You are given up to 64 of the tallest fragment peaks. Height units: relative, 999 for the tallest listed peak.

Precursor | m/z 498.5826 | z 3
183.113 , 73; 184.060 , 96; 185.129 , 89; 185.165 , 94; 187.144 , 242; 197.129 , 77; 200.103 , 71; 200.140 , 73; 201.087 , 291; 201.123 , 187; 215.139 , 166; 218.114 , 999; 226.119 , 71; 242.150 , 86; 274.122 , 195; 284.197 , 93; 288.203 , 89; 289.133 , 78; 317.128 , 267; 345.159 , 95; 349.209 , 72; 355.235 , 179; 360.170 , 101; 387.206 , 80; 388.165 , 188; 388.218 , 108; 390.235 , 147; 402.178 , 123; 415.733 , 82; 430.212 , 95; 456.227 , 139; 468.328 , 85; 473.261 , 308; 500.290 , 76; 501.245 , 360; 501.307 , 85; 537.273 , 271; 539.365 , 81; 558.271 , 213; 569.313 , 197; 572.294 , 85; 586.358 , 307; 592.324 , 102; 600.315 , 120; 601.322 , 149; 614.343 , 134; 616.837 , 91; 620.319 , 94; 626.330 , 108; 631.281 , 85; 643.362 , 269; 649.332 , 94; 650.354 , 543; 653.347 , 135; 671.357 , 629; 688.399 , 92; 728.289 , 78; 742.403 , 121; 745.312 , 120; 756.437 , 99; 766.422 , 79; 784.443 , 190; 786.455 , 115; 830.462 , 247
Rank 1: IC(cam)LEDNVLM(ox)SGVK
Conf.: 0.90
Elemental formula: C62H108N16O22S2 | From protein: Protein FAM3C (FAM3C, Q92520) | Location: 85-97 | Stretches of unproven order: I1-C2, E4-D5, S10-K13
Fragment ions: 390.24 y4, 537.27 y5, 650.35 y6, 274.12 b2, 387.21 b3, 631.28 b5, 745.31 b6, 586.36 y6-CH4SO, 728.29 b6-NH3

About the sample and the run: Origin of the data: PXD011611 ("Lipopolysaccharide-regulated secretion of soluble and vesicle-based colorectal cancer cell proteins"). Organism(s): Homo sapiens. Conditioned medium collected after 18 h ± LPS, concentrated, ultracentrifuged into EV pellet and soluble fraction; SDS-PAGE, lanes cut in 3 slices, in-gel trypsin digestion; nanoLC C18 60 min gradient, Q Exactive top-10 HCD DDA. Recorded for this sample: health: colorectal cancer. The proteins underwent trypsin digestion. Fragmentation by HCD; spectra measured on Q Exactive.